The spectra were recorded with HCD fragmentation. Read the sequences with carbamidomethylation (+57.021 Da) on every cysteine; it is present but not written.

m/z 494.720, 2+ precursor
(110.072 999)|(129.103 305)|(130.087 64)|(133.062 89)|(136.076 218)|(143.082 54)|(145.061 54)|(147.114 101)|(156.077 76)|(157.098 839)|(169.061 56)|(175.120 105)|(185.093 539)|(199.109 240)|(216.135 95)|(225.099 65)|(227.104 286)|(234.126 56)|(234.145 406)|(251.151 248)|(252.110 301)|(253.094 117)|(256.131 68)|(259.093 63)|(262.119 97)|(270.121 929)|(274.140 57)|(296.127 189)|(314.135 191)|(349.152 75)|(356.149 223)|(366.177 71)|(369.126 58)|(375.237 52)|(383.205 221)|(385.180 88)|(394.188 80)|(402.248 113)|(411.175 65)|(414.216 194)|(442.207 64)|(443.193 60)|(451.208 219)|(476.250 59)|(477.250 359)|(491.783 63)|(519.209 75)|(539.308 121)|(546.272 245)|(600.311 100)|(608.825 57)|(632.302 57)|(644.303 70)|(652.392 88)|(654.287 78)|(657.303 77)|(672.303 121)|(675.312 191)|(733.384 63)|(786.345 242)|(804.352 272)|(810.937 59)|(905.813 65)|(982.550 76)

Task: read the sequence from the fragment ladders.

A precursor at m/z 494.720 with charge 2+ means a neutral mass of 987.425 Da.

y ions: C-terminus first, starting mass water plus a proton (19.018):
y1 133.062: +114.044 = N
y2 270.121: +137.059 = H
y3 383.205: +113.084 = L/I
y4 546.272: +163.067 = Y
y5 675.312: +129.040 = E
y6 804.352: +129.040 = E
From the final y ion to the full peptide (MH+): 184.08 = tentatively P + S, order unknown

b fragments, read from the N-terminus, starting with one proton (1.007):
b2 185.093: +184.086 = tentatively P + S, order unknown
b3 314.135: +129.042 = E

That gives [184.086 Da]EEYLHN; these steps do not settle the rest. Leu and Ile weigh the same, so both are written L.

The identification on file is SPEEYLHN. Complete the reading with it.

184.086 = SP (calculated 184.085)
The peptide's calculated mass is 987.430 Da.

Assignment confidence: fairly confident
Fragment assignments:
ion	m/z
imm H	110.072
y1+	133.062
imm Y	136.076
a2+	157.098
b2+	185.093
internal-PE-CO	199.109
internal-PE	227.104
internal-LH	251.151
y2-H2O+	252.110
y2-NH3+	253.094
internal-EE	259.093
y2+	270.121
b3-H2O+	296.127
b3+	314.135
internal-PEE	356.149
y3-NH3+	366.177
y3+	383.205
internal-YLH	414.216
y7-H2O++	442.207
y7++	451.208
internal-PEEY	519.209
y4+	546.272
y5-H2O+	657.303
y5+	675.312
y6-H2O+	786.345
y6+	804.352